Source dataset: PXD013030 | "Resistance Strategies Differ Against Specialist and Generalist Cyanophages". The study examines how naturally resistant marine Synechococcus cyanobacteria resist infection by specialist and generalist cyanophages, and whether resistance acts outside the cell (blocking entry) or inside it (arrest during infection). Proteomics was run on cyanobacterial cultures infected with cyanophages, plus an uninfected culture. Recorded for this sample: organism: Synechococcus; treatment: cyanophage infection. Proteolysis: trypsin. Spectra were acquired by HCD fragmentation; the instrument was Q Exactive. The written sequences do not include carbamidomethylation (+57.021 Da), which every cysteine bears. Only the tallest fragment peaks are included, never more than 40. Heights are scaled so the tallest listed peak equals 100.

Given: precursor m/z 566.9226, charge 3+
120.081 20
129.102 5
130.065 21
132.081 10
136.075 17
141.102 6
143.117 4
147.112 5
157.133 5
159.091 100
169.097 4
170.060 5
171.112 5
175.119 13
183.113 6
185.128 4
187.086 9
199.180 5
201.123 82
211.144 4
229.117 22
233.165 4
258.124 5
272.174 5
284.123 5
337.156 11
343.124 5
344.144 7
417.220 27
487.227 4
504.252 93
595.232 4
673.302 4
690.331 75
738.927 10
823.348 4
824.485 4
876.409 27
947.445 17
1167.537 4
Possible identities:
1) DLDSTGYAWWSGNAR: 0.99
Theoretical neutral mass: 1697.7434 Da | Intensity explained: 76% | Measured neutral mass: 1697.746 Da | Stretches of unproven order: D1-L2, S4-T5, G6-Y7, G12-A14
Peak assignments: 159.09 imm. W, 504.25 y5, 201.12 a2, 690.33 y6, 417.22 y4, 876.41 y7, 229.12 b2, 136.08 imm. Y, 947.45 y8, 175.12 y1, 337.16 y6-NH3²⁺, 344.14 b3, 258.12 AW internal, 673.30 y6-NH3, 823.35 b8, 487.23 y5-NH3, 1167.54 y10